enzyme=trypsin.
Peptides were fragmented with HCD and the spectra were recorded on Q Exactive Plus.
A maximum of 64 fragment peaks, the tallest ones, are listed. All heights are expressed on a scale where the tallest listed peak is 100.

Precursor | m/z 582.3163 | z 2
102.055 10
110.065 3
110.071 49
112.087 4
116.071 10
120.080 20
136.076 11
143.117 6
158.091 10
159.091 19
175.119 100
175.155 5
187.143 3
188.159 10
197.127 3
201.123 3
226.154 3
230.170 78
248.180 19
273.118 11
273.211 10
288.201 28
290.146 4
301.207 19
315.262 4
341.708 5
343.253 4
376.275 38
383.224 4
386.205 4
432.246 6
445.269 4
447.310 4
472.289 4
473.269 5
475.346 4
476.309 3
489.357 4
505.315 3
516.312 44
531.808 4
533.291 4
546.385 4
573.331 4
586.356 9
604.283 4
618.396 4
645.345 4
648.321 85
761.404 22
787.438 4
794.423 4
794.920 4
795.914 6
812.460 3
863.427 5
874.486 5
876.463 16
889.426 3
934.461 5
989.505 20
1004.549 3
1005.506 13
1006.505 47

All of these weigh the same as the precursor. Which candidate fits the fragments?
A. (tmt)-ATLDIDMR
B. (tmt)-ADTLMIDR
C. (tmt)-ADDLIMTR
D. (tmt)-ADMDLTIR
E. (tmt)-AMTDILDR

E, peptide (tmt)-AMTDILDR.

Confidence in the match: secure, 99%
Annotated peaks: 175.119 y1 | 290.146 y2 | 516.312 y4 | 863.427 y7 | 301.207 b1 | 432.246 b2 | 533.291 b3 | 648.321 b4 | 761.404 b5 | 874.486 b6 | 989.505 b7 | 158.091 y1-NH3 | 273.118 y2-NH3 | 386.205 y3-NH3 | 273.211 a1 | 112.087 Imm-R-NH3 | 230.170 tag ion